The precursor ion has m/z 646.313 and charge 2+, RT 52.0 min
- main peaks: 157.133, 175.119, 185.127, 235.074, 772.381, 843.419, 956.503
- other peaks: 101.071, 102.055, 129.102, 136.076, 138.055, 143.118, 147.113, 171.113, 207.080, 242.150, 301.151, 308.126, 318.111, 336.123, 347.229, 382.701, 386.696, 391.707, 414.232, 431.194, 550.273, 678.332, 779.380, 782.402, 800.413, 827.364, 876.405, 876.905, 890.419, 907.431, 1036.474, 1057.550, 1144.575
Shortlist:
- M(+15.99)STLAPLEEER (99%)
Molecular formula: C53H90N14O21S
Explained intensity: 60%
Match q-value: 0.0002
Protein match: Uncharacterized protein (AXG93_399s1250, A0A176WL04)
Species: Marchantia polymorpha
Residues whose order the peaks leave open: P6-E10
Peak identities: y1 (175.119), y6 (772.381), y6(2+) (386.696), y7 (843.419), y8 (956.503), y9 (1057.550), y10 (1144.575), b2 (235.074), b3 (336.123), b3-18 (318.111), b4-18 (431.194), a2 (207.080), a3 (308.126), int(LA-28) (157.133), int(LA) (185.127), immonium E (102.055)

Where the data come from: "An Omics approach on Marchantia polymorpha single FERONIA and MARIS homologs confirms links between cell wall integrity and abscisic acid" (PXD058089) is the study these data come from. The specimen is from Marchantia polymorpha. Recorded for this sample: run type: fraction series; material: thallus with rhizoids; pooled conditions: Tak-1, Tak-2, Mpfer-1, Mpmri-1; extract: strong cation exchange fractionation; fraction: SCX fraction 6. The peptides result from digestion with trypsin. Acquisition: HCD on Q Exactive Plus.